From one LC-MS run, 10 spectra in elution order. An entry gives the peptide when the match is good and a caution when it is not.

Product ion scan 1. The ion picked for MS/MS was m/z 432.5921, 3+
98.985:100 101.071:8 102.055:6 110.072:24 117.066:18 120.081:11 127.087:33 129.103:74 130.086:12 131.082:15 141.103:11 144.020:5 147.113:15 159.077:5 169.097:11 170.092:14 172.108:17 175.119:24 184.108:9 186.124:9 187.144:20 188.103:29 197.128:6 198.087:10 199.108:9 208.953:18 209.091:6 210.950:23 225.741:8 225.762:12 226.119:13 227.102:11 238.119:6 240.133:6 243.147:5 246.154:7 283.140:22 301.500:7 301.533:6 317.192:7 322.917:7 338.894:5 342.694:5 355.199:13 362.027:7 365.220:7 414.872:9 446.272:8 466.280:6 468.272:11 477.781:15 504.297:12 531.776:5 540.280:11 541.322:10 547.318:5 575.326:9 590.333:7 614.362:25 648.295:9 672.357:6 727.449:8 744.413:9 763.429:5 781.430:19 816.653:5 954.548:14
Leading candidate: VNKPLK(+57.02)GHFAK [outside chance] / VNKPLKGH(+57.02)FAK [outside chance]
The doubt is over which residue is modified.
Annotated peaks (best match): 110.072 is H immonium, 120.081 is F immonium, 129.103 is y1-H2O+, 130.086 is y1-NH3+, 147.113 is y1+, 186.124 is a2+, 365.220 is y3+, 466.280 is b8++, 477.781 is y8++, 575.326 is b10++, 590.333 is y10-NH3++, 744.413 is y6+, 954.548 is y8+

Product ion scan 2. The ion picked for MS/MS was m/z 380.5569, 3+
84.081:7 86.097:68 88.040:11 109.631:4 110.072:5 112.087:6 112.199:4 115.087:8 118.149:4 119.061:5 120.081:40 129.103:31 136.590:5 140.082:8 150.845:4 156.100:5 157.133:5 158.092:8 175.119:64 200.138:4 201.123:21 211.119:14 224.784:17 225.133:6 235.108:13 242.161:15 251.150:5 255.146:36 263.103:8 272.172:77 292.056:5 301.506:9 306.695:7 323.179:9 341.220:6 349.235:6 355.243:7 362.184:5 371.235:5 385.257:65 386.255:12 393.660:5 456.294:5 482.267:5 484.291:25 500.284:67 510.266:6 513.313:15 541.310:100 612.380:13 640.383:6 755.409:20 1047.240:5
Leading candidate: AR(+14.02)LEGVDLPR [probable]
Annotated peaks: 86.097 is L/I immonium, 88.040 is D immonium, 112.087 is R-NH3 immonium, 136.590 is y2++, 158.092 is y1-NH3+, 175.119 is y1+, 225.133 is b2-NH3+, 242.161 is b2+, 255.146 is y2-NH3+, 272.172 is y2+, 355.243 is b3+, 385.257 is y3+, 456.294 is a4+, 482.267 is y4-H2O+, 484.291 is b4+, 500.284 is y4+, 513.313 is a5+, 541.310 is b5+, 612.380 is a6+, 640.383 is b6+, 755.409 is b7+

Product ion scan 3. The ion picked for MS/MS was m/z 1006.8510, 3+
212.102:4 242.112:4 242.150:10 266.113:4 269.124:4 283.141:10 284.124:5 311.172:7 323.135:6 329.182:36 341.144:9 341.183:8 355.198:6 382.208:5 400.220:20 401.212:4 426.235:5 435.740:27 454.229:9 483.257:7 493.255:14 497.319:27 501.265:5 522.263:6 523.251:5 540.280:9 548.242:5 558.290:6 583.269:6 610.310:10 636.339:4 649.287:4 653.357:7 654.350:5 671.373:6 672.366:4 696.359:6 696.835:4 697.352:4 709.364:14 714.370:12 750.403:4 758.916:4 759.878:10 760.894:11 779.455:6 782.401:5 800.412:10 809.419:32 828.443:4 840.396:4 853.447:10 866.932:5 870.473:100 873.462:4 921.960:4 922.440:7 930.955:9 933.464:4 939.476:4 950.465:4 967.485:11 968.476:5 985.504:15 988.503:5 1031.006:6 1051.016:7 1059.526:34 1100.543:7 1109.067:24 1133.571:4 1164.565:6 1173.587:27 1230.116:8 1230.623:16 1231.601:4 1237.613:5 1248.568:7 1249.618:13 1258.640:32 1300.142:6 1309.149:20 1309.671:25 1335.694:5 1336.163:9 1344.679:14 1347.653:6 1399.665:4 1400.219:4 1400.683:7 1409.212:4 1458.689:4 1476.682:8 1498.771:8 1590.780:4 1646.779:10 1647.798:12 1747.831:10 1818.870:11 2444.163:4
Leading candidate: SLQATGLEVGSIQDVTPTPHN(+0.98)GC(+57.02)RPPKR as its M+2 isotope [probable]
Annotated peaks: 242.150 is int. LQ, 311.172 is b3-H2O+, 329.182 is b3+, 382.208 is b4-H2O+, 400.220 is b4+, 435.740 is y7++, 483.257 is b5-H2O+, 493.255 is y8++, 497.319 is y4+, 501.265 is b5+, 540.280 is b6-H2O+, 558.290 is b6+, 610.310 is y10++, 653.357 is b7-H2O+, 654.350 is b7-NH3+, 671.373 is b7+, 709.364 is y12++, 759.878 is y13++, 782.401 is b8-H2O+, 800.412 is b8+, 809.419 is y14++, 853.447 is y7-NH3+, 866.932 is y15++, 870.473 is y7+, 921.960 is y16-H2O++, 922.440 is y16-NH3++, 930.955 is y16++, 939.476 is b10-NH3+, 968.476 is y8-NH3+, 985.504 is y8+, 1051.016 is y19-NH3++, 1059.526 is y19++, 1100.543 is y20-NH3++, 1109.067 is y20++, 1173.587 is y21++, 1230.116 is y22++, 1230.623 is y22++ M+1, 1258.640 is y23++, 1300.142 is b25-H2O++, 1309.149 is b25++, 1336.163 is y25-NH3++, 1344.679 is y25++, 1400.683 is y12-NH3+, 1498.771 is b15+

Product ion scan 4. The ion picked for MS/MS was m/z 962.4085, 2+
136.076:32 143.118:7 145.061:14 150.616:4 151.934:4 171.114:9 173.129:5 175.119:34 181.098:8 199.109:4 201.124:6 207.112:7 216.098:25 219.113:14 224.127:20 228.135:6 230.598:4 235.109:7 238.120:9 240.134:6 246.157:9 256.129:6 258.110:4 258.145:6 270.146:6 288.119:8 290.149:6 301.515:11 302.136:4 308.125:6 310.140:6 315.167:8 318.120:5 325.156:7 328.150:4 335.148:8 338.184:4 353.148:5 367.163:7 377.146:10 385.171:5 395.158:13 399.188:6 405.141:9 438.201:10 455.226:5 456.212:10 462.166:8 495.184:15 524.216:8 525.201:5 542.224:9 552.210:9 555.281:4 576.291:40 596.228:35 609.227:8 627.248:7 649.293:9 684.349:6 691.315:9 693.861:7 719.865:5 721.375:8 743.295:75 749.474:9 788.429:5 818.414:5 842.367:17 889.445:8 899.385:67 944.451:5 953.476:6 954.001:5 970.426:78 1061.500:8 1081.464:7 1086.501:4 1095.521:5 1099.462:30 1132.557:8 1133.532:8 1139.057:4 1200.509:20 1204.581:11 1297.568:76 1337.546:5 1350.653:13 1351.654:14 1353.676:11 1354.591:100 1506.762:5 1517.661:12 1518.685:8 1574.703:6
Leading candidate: FSN(+0.98)GYGPTEAGVFTC(+57.02)C(+57.02)R [probable]
Annotated peaks: 136.076 is Y immonium, 171.114 is int. PT-CO, 175.119 is y1+, 181.098 is int. PT-H2O, 199.109 is int. PT, 207.112 is a2+, 228.135 is int. AGV, 235.109 is b2+, 238.120 is int. GPT-H2O, 256.129 is int. GPT, 258.110 is int. EAG, 302.136 is int. TEA, 310.140 is int. PTE-H2O, 318.120 is y2-NH3+, 328.150 is int. PTE, 335.148 is y2+, 385.171 is int. GPTE, 399.188 is int. PTEA, 456.212 is int. PTEAG, 495.184 is y3+, 552.210 is b5-H2O+, 555.281 is int. PTEAGV, 596.228 is y4+, 609.227 is b6-H2O+, 627.248 is b6+, 649.293 is y11++, 743.295 is y5+, 842.367 is y6+, 899.385 is y7+, 970.426 is y8+, 1081.464 is y9-H2O+, 1099.462 is y9+, 1200.509 is y10+, 1297.568 is y11+, 1337.546 is y12-NH3+, 1354.591 is y12+, 1517.661 is y13+, 1574.703 is y14+

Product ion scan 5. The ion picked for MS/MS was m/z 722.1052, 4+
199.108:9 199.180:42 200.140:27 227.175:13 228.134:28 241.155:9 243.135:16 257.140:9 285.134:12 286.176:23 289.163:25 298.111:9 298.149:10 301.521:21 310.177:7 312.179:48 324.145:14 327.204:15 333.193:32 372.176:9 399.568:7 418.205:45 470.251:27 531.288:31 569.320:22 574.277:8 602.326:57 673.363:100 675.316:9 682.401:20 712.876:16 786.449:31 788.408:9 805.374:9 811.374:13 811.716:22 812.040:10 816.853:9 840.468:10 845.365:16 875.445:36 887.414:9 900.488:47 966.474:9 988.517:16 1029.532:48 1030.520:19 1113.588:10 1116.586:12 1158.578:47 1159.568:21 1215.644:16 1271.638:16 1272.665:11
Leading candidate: GGYEYSRSAN(+0.98)PTRTALEENLAAIEGGR as its M+2 isotope [favoured] / GGYEYSRSANPTRTALEENLAAIEGGR as its M+3 isotope [outside chance]
The extra dalton could be deamidation or an isotope peak.
Annotated peaks (best match): 257.140 is y5-H2O++, 286.176 is int. TAL, 289.163 is y3+, 372.176 is int. LEE, 418.205 is y4+, 531.288 is y5+, 602.326 is y6+, 673.363 is y7+, 786.449 is y8+, 900.488 is y9+, 1029.532 is y10+, 1158.578 is y11+

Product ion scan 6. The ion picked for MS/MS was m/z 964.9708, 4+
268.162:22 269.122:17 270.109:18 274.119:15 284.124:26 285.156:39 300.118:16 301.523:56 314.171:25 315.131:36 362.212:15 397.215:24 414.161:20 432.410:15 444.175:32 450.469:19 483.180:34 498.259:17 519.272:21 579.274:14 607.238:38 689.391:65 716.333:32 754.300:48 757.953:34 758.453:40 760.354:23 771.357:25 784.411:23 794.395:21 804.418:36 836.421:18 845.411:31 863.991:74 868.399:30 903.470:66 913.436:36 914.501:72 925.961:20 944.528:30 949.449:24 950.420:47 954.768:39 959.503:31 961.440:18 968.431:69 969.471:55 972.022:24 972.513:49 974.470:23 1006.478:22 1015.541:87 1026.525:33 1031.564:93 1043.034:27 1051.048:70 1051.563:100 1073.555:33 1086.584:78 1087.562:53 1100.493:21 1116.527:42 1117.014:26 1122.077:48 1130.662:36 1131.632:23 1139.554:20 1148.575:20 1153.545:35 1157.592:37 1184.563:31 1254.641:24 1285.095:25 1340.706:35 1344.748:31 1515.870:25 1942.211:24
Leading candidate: DAGAEYFLTPSDNC(+57.02)AAAASDTPDGLTLVKVDSIKDAR as its M+2 isotope [probable]
Annotated peaks: 270.109 is int. PDG, 285.156 is int. AAAA, 300.118 is int. PSD, 315.131 is b4+, 414.161 is int. PSDN, 444.175 is b5+, 607.238 is b6+, 689.391 is y6+, 754.300 is b7+, 757.953 is y14++, 758.453 is y14++ M+1, 804.418 is y7+, 863.991 is y16++, 914.501 is y17++, 950.420 is b9-H2O+, 968.431 is b9+, 972.022 is y18++, 1015.541 is y19++, 1031.564 is y9+, 1051.048 is y20++, 1086.584 is y21++, 1122.077 is y22++, 1130.662 is y10+

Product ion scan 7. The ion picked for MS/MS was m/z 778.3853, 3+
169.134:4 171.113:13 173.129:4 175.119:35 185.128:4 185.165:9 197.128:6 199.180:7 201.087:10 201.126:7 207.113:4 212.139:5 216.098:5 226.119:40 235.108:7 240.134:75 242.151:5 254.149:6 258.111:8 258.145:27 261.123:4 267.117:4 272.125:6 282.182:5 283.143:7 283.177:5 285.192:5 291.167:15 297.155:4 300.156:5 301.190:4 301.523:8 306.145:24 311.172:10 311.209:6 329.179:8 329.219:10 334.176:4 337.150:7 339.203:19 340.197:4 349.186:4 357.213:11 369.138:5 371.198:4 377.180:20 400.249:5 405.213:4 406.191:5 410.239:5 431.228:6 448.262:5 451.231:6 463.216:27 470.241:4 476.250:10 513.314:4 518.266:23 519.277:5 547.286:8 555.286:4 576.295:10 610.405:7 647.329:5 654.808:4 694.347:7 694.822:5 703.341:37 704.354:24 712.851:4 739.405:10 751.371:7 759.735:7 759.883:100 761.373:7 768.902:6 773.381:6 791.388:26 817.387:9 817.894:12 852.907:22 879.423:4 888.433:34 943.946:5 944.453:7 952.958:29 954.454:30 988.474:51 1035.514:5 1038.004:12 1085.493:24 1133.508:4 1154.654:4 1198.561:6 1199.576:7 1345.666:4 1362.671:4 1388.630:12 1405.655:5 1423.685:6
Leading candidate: GSLVAEAADLPSADELGREFER as its M+1 isotope [secure]
Annotated peaks: 171.113 is int. VA, 173.129 is int. SL-CO, 175.119 is y1+, 201.087 is int. AE, 201.126 is int. SL, 226.119 is y3++, 240.134 is b3-H2O+, 258.111 is int. AAD, 258.145 is b3+, 272.125 is int. AEA, 300.156 is int. VAE, 329.219 is a4+, 339.203 is b4-H2O+, 357.213 is b4+, 410.239 is b5-H2O+, 451.231 is y3+, 518.266 is y8++, 654.808 is y11++, 694.822 is y12-NH3++, 703.341 is y12++, 751.371 is y13-NH3++, 759.883 is y13++, 817.387 is y14++, 817.894 is y14++ M+1, 852.907 is y15++, 879.423 is y16-H2O++, 888.433 is y16++, 943.946 is y17-H2O++, 944.453 is y17-H2O++ M+1, 952.958 is y17++, 988.474 is y18++, 1035.514 is y8+, 1038.004 is y19++

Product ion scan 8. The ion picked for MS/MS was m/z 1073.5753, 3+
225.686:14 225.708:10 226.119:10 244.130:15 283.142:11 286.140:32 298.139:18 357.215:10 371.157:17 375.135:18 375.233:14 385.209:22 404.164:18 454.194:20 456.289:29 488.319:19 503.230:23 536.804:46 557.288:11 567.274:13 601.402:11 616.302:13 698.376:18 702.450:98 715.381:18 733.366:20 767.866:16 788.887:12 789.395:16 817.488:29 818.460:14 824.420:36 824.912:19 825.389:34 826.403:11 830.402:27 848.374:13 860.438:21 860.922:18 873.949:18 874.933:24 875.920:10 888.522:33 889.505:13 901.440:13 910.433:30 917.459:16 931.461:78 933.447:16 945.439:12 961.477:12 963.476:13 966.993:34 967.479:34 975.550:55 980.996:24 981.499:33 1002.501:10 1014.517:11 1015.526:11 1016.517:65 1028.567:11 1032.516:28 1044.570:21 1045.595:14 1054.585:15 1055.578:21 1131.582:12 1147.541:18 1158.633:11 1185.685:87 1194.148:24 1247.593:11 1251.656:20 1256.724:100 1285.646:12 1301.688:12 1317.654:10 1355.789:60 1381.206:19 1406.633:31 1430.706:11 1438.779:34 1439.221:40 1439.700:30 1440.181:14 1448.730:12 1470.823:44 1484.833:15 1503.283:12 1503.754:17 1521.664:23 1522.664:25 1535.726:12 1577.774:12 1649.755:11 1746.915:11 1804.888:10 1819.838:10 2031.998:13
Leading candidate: VIKDC(+57.02)VDALDRYQAVDVAIPSADTIIVTR as its M+2 isotope [secure]
Annotated peaks: 244.130 is int. KD, 286.140 is int. VDA, 357.215 is int. IKD, 371.157 is int. PSAD, 375.135 is int. DC(+57.02)V, 375.233 is y3+, 385.209 is int. AVDV, 456.289 is b4+, 488.319 is y4+, 503.230 is int. KDC(+57.02)V, 536.804 is y10++, 601.402 is y5+, 616.302 is b5+, 702.450 is y6+, 715.381 is b6+, 788.887 is b13++, 789.395 is b13++ M+1, 817.488 is y7+, 824.420 is b14++, 830.402 is b7+, 873.949 is b15++, 888.522 is y8+, 901.440 is b8+, 931.461 is b16++, 975.550 is y9+, 980.996 is b17++, 981.499 is b17++ M+1, 1014.517 is b9+, 1015.526 is b9+ M+1, 1016.517 is b18++, 1044.570 is y19++, 1054.585 is y10-H2O+, 1055.578 is y10-NH3+, 1158.633 is y21++, 1185.685 is y11+, 1194.148 is y22++, 1251.656 is y23++, 1256.724 is y12+, 1285.646 is b11+, 1355.789 is y13+, 1381.206 is y25++, 1430.706 is b12-H2O+, 1448.730 is b12+, 1470.823 is y14+, 1746.915 is b15+, 2031.998 is b18+

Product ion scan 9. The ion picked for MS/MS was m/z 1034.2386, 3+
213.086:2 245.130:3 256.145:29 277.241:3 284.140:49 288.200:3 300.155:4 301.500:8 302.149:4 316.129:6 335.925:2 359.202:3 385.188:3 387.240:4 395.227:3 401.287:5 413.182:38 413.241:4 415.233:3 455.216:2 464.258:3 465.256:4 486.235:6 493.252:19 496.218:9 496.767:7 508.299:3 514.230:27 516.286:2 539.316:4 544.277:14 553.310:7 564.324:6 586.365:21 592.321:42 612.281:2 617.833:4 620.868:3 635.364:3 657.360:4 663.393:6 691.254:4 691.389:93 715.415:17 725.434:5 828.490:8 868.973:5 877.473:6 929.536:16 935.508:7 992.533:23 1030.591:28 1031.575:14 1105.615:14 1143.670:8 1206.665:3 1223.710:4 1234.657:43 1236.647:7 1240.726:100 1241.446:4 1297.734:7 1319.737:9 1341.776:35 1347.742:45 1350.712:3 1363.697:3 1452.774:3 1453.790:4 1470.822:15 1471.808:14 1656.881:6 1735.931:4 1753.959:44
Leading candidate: (+57.02)-AGAVHVVPFGLEIPWETPITTIEGQILR [outside chance] / (+57.02)-AGAVHVVPFGLEIPWETPITTIEGQLLR [outside chance] / AGAVH(+57.02)VVPFGLEIPWETPITTIEGQILR [outside chance]
Annotated peaks (best match): 245.130 is int. PF, 256.145 is int. PW-CO, 284.140 is int. PW, 288.200 is y2+, 300.155 is int. GLE, 302.149 is int. PFG, 316.129 is int. WE, 401.287 is y3+, 413.182 is int. PWE, 413.241 is int. GLEI, 415.233 is int. PFGL, 465.256 is a5+, 493.252 is b5+, 496.767 is b10++, 514.230 is int. PWET, 544.277 is int. PFGLE, 553.310 is b11++, 564.324 is a6+, 586.365 is y5+, 592.321 is b6+, 617.833 is b12++, 620.868 is y11++, 657.360 is int. PFGLEI, 663.393 is a7+, 691.389 is b7+, 715.415 is y6+, 828.490 is y7+, 868.973 is y15-NH3++, 877.473 is y15++, 929.536 is y8+, 935.508 is b9+, 992.533 is b10+, 1030.591 is y9+, 1105.615 is b11+, 1143.670 is y10+, 1206.665 is a12+, 1223.710 is y11-NH3+, 1234.657 is b12+, 1240.726 is y11+, 1341.776 is y12+, 1347.742 is b13+, 1350.712 is b25++, 1453.790 is y13-NH3+, 1470.822 is y13+, 1656.881 is y14+, 1735.931 is y15-H2O+, 1753.959 is y15+

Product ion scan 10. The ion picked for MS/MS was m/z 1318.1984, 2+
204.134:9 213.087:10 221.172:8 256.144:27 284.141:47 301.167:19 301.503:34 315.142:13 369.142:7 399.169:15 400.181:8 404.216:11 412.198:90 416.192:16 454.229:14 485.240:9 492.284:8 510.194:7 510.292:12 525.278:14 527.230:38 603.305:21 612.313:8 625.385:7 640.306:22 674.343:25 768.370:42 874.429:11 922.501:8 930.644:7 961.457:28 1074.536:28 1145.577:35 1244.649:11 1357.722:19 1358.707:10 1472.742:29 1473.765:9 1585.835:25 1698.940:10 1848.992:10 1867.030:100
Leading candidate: LQDPWQPALLDLVALSAEAAQAEGK as its M+1 isotope [secure]
Annotated peaks: 204.134 is y2+, 213.087 is int. DP, 256.144 is int. PW-CO, 284.141 is int. PW, 315.142 is int. WQ, 399.169 is int. DPW, 400.181 is int. EAAQ, 404.216 is y4+, 412.198 is int. PWQ, 454.229 is b4+, 510.292 is int. PALLD, 603.305 is y6+, 612.313 is a5+, 640.306 is b5+, 674.343 is y7+, 768.370 is b6+, 874.429 is y9+, 961.457 is y10+, 1074.536 is y11+, 1145.577 is y12+, 1244.649 is y13+, 1357.722 is y14+, 1472.742 is y15+, 1585.835 is y16+, 1698.940 is y17+, 1848.992 is y19-H2O+, 1867.030 is y19+

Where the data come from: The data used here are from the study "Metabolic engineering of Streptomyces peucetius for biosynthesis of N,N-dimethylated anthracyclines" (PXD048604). The specimen is from Streptomyces peucetius subsp. caesius. Protease for the digest: trypsin. Acquired on Q Exactive HF with HCD.